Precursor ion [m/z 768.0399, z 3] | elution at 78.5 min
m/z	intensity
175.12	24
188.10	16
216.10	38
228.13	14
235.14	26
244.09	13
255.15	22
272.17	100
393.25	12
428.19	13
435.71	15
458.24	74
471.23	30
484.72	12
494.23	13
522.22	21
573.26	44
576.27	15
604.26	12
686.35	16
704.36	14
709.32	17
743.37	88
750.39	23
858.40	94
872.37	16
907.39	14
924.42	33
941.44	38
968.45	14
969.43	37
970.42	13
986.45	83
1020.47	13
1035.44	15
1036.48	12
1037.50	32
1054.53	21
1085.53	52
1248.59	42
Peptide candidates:
1. NTGLQNQNALYVQDGLDGEPR [confident]
PTMs: none
Chemical formula: C96H152N30O36
Calculated mass: 2301.0986 Da
Cleavages seen: 12 of 20
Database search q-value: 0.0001
Neutral mass: 2301.098 Da
Assigned peaks: 175.12 = y1, 188.10 = a2, 216.10 = b2, 228.13 = int(VQ), 244.09 = int(QD), 255.15 = y2-NH3, 272.17 = y2, 428.19 = int(NQNA), 458.24 = y4, 484.72 = y9-H2O²⁺, 573.26 = y5, 686.35 = y6, 743.37 = y7, 858.40 = y8, 924.42 = b9-NH3, 941.44 = b9, 968.45 = y9-H2O, 969.43 = y9-NH3, 986.45 = y9, 1037.50 = b10-NH3, 1054.53 = b10, 1085.53 = y10, 1248.59 = y11

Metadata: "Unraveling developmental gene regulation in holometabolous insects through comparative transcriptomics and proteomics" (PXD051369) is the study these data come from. Source species: Bombyx mori. Peptides were generated by digestion with trypsin. Instrument: Orbitrap Exploris 480, HCD.